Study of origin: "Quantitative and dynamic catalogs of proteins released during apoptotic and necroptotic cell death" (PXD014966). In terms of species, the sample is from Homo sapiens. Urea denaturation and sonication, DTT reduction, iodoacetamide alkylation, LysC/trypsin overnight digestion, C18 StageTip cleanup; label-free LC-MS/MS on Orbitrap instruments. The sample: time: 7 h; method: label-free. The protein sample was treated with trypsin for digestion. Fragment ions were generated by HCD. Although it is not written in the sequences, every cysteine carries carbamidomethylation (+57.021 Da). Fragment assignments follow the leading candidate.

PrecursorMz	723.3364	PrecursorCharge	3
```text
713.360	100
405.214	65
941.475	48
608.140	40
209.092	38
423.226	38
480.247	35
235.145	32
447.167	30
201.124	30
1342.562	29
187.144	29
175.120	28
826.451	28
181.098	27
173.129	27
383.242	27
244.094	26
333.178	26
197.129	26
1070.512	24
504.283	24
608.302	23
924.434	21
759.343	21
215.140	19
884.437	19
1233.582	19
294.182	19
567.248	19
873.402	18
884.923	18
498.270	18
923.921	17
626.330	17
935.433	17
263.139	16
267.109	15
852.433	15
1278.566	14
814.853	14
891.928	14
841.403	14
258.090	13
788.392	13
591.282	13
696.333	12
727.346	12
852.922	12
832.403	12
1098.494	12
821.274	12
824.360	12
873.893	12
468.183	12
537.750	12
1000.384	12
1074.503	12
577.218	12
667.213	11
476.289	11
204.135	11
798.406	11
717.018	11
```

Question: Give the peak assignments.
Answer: 383.242 -> y3+ +HVK | 498.270 -> y4+ +D | 626.330 -> y5+ +Q | 713.360 -> y6+ +S | 826.451 -> y7+ +I | 941.475 -> y8+ +D | 1070.512 -> y9+ +E | 1233.582 -> y10+ +Y | 759.343 -> y12++ +HM(ox) | 873.402 -> y14++ +VE | 923.921 -> y15++ +T | 209.092 -> b2+ +(pyro)-QP | 423.226 -> b4+ +LT | 788.392 -> b7+ +VEH | 935.433 -> b8+ +M(ox) | 1098.494 -> b9+ +Y | 1342.562 -> b11+ +ED | 696.333 -> y6-NH3+ | 727.346 -> y12-CH4SO++ | 814.853 -> y13-H2O++ | 841.403 -> y14-CH4SO++ | 891.928 -> y15-CH4SO++ | 405.214 -> b4-H2O+ | 504.283 -> b5-H2O+ | 1278.566 -> b11-CH4SO+ | 181.098 -> a2+ | 294.182 -> a3+ | 173.129 -> int(TV-CO) | 187.144 -> int(LT-CO) | 197.129 -> int(LT-H2O) | 201.124 -> int(TV) | 215.140 -> int(LT) | 244.094 -> int(QD) | 267.109 -> int(EH) | 468.183 -> int(SQDH)

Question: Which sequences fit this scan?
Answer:
1. (pyro)-QPLTVEHM(ox)YEDISQDHVK	very strong

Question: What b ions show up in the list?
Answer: b2, b4, b7, b8, b9 and b11.

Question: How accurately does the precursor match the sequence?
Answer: From the calculated m/z, 723.3370, an error of -0.8 ppm follows.

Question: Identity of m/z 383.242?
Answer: At m/z 383.242: y3+, corresponding to the last 3 residues (HVK), charge 1+.